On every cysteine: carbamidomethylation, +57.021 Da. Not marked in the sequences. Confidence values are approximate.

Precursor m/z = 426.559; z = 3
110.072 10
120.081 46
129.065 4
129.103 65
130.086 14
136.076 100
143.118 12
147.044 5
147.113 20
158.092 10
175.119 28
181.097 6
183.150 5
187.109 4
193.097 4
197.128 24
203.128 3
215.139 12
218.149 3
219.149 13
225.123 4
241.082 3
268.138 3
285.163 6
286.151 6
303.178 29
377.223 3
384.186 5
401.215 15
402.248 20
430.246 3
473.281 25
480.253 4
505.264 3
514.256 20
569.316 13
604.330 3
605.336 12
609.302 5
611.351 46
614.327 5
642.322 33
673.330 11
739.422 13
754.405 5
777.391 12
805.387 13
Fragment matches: 175.119 y1; 303.178 y3; 402.248 y4; 473.281 y5; 514.256 b4; 642.322 b6; 805.387 b7; 158.092 y1-NH3; 286.151 y3-NH3; 614.327 a6; 777.391 a7; 129.065 int(AG); 136.076 Y immonium
Suggested sequence: RLEDAGYAVGAR (99%)
PTMs: none | Elemental formula: C54H88N18O18 | Monoisotopic mass: 1276.6524 Da | Intensity explained: 43% | Bonds covered: 6 of 11 | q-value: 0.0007 | Protein match: Transcription factor CBF/NF-Y/archaeal histone domain-containing protein (A0A3Q7GRZ3) | Organism: Solanum lycopersicum | Measured neutral mass: 1276.655 Da

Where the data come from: Sample source (organism): Solanum lycopersicum. Sample details: strain: Micro-Tom; material: stamens from 10 mm floral buds. Cleavage enzyme: trypsin. Mass spectrometer: Q Exactive.